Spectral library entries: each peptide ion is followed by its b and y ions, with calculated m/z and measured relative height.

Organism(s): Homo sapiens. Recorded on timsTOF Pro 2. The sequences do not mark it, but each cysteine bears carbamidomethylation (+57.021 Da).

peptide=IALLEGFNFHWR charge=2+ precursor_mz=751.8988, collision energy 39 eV
298.21 436 b3
361.20 999 y2
411.30 264 b4
498.26 609 y3
645.33 517 y4
744.43 115 b7
759.37 115 y5
858.47 253 b8
906.44 413 y6
963.46 597 y7
1092.50 539 y8
1142.60 253 b10
1205.59 264 y9
1318.67 551 y10
1389.71 126 y11

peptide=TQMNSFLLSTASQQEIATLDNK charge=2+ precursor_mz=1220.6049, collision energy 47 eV
361.15 550 b3
376.18 739 y3
489.27 565 y4
562.23 594 b5
590.31 579 y5
661.35 434 y6
709.30 174 b6
774.44 319 y7
822.38 188 b7
903.48 333 y8
935.47 999 b8
1031.54 362 y9
1409.67 348 b13

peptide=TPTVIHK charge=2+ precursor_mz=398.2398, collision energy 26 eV
199.11 47 b2
284.17 660 y2
300.16 137 b3
397.26 193 y3
399.22 212 b4
496.32 401 y4
512.31 70 b5
597.37 999 y5
649.37 109 b6
694.42 316 y6

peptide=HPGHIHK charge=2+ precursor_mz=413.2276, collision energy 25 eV
235.12 397 b2
284.17 298 y2
292.14 304 b3
397.26 172 y3
429.20 232 b4
534.31 245 y4
542.28 377 b5
591.34 622 y5
679.34 185 b6
688.39 999 y6

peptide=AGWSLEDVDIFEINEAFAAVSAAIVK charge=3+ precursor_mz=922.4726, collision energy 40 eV
488.79 567 y10²⁺
515.26 297 b5
588.37 756 y6
644.30 999 b6
687.44 270 y7
758.48 972 y8
759.33 945 b7
829.51 270 y9
858.40 783 b8
973.43 270 b9
976.58 891 y10
1086.51 702 b10

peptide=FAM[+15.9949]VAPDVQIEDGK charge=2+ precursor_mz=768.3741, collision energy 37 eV
204.13 193 y2
219.11 553 b2
319.16 207 y3
366.15 571 b3
448.20 239 y4
465.22 750 b4
536.25 999 b5
561.29 424 y5
633.31 290 b6
689.35 175 y6
788.41 110 y7
847.40 180 b8
903.44 110 y8
975.46 51 b9
1000.49 561 y9
1071.53 543 y10
1088.54 175 b10
1170.60 101 y11

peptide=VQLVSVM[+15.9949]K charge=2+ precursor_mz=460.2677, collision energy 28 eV
294.15 999 y2
393.22 303 y3
480.25 404 y4
527.32 605 b5
579.32 464 y5
692.40 131 y6
820.46 737 y7

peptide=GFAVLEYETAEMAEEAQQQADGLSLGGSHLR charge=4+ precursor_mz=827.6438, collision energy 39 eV
276.13 749 b3
375.20 309 b4
488.29 353 b5
591.81 676 y12²⁺
626.34 176 y6
655.84 720 y13²⁺
719.87 588 y14²⁺
739.42 867 y7
780.39 309 b7
783.90 573 y15²⁺
819.42 602 y16²⁺
883.94 764 y17²⁺
948.46 676 y18²⁺
983.98 999 y19²⁺
996.56 514 y10
1182.62 485 y12
1210.56 367 b11

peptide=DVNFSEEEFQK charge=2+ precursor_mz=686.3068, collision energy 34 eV
215.10 679 b2
329.15 999 b3
422.24 679 y3
476.21 551 b4
551.28 500 y4
563.25 512 b5
680.33 922 y5
692.29 435 b6
809.37 538 y6
821.33 333 b7
896.40 922 y7
1043.47 269 y8
1157.51 320 y9